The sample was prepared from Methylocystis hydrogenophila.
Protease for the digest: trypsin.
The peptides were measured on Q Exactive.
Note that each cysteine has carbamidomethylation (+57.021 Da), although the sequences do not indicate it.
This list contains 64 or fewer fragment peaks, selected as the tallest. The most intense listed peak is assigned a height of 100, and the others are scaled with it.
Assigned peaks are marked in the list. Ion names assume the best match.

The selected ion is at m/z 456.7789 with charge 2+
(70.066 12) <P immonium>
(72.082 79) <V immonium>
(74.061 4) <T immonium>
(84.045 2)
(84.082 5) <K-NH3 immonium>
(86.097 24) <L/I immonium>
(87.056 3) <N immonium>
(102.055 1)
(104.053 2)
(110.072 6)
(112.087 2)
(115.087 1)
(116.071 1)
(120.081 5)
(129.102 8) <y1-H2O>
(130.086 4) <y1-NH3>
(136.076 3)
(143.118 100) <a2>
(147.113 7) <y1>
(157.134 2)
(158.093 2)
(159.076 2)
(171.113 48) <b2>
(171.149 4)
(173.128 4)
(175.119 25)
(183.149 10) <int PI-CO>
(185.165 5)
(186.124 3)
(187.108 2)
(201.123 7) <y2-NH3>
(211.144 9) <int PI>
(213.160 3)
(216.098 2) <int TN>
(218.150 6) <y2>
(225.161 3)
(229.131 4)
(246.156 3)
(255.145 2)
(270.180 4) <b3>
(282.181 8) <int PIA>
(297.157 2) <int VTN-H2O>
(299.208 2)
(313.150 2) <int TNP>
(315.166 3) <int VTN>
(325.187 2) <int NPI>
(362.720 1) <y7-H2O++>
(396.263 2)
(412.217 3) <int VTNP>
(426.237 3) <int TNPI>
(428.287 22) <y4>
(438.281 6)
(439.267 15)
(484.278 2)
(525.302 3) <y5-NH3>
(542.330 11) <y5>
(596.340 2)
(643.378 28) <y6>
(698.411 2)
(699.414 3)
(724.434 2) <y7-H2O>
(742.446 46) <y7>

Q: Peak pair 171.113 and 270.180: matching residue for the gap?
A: Here the gap is 99.067, a match for valine (V) with its residue mass of 99.068.

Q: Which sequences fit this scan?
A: AVVTNPIAK (very strong)

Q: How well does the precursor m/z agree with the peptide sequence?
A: Calculated m/z 456.7793 implies an error of -0.8 ppm.

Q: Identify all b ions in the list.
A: b2 and b3.

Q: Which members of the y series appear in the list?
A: y1, y2, y4, y5, y6 and y7.